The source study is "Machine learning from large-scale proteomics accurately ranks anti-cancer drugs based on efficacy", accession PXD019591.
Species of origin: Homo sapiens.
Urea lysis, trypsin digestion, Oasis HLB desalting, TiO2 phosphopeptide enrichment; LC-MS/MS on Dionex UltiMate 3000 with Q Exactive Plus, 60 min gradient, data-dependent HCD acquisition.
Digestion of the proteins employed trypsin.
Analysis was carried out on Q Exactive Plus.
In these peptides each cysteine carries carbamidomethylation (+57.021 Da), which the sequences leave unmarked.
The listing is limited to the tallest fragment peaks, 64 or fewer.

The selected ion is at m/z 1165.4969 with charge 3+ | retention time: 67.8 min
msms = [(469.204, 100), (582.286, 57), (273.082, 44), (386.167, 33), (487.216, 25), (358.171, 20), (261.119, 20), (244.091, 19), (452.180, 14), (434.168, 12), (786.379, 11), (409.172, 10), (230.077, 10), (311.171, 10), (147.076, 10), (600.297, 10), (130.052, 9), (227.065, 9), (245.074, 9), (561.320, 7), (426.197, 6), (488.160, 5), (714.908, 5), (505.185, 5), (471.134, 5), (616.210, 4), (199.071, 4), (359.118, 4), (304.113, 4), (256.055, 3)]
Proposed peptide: [Carbamyl]-DNLTLWTSDMQGDGEEQNKEALQDVEDENQ [weak]
Observed mass: 3493.469 Da
Marked peaks: y1-NH3 130.05 | y1 147.08 | internal ED-H2O 227.07 | internal GDG 230.08 | y2-NH3 244.09 | internal ED 245.07 | b2-NH3 256.06 | y2 261.12 | b2 273.08 | internal TSD 304.11 | a3 358.17 | internal DEN 359.12 | b3 386.17 | b4-H2O 469.20 | b4 487.22 | y4-NH3 488.16 | y4 505.19 | b5-H2O 582.29 | b5 600.30 | b6 786.38